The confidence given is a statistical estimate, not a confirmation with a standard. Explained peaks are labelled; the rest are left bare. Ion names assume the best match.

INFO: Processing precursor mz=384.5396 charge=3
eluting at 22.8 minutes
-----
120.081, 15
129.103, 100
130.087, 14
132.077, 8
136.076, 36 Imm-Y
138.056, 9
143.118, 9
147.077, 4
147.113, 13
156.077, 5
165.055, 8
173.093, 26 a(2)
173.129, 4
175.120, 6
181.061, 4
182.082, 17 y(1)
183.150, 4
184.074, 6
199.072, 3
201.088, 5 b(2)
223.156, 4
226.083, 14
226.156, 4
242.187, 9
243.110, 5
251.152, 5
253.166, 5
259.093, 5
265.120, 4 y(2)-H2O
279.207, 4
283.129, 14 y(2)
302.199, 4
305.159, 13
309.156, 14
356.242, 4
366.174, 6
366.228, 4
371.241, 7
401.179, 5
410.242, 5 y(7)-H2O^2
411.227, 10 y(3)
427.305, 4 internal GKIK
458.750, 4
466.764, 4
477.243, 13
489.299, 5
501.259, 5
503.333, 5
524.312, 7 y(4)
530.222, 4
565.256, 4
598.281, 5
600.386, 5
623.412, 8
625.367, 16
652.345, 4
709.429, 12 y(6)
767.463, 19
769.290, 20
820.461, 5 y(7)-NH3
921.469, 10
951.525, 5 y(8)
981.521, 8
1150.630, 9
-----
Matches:
1. AENQGKIKTY, 99%
Monoisotopic mass: 1150.5982 Da
Bond coverage: 6 of 9
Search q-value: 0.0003
From protein: Armadillo repeat-containing X-linked protein 1 (ARMCX1, Q9P291)
Position in protein: 278-287
Species: Homo sapiens
Order taken from the database: A1-E2, N3-Q4, G5-K6

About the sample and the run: Organism of origin: Homo sapiens. Conditions of this sample: material: lung tumor tissue; clinical group: non-small cell lung carcinoma; extract: MHC class I immunoprecipitation (W6/32), eluted peptides. There was no protease digestion in this experiment. Acquired on orbitrap.